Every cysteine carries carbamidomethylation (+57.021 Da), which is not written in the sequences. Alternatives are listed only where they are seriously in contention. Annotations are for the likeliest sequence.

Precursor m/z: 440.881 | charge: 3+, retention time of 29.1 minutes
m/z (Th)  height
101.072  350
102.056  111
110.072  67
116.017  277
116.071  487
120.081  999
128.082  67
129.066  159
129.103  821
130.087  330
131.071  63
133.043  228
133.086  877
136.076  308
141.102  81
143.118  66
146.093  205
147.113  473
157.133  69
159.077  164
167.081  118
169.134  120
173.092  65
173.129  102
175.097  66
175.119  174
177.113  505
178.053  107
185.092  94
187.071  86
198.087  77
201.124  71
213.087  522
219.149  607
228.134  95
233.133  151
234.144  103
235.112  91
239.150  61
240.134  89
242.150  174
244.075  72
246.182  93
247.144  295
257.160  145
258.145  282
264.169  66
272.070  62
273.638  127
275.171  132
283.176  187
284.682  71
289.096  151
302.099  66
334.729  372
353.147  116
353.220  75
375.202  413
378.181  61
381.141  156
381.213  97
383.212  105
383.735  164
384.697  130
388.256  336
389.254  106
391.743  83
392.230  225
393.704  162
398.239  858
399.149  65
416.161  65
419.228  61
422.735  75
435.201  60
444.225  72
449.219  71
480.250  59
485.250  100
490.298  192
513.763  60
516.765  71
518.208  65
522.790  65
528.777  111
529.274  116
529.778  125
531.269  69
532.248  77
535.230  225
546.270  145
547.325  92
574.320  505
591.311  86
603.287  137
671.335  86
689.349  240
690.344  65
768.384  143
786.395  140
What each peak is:
mz,ion
147.113,y1
275.171,y2
388.256,y3
574.320,y5
689.349,y6
786.395,y7
393.704,y7^2
247.144,b2
375.202,b3
535.230,b4
129.103,y1-H2O
130.087,y1-NH3
257.160,y2-H2O
258.145,y2-NH3
671.335,y6-H2O
768.384,y7-H2O
384.697,y7-H2O^2
518.208,b4-NH3
219.149,a2
435.201,parent-NH3^3
302.099,DGE internal
399.149,PDGE internal
101.072,immonium Q
102.056,immonium E
120.081,immonium F
133.043,immonium C(cam)
Call: FVQCPDGELQK
Assignment confidence: confident
Close rivals: none
Modified residues: only the fixed ones
Formula: C57H89N15O19S
Intensity explained: 40%
Protein match: RuvB-like 2 (RUVBL2, Q9Y230)
Observed mass: 1319.621 Da
Residues the ladder does not order: F1-V2, G7-E8

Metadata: The analysed material came from Homo sapiens. Digestion protease: trypsin. Fragmentation by HCD.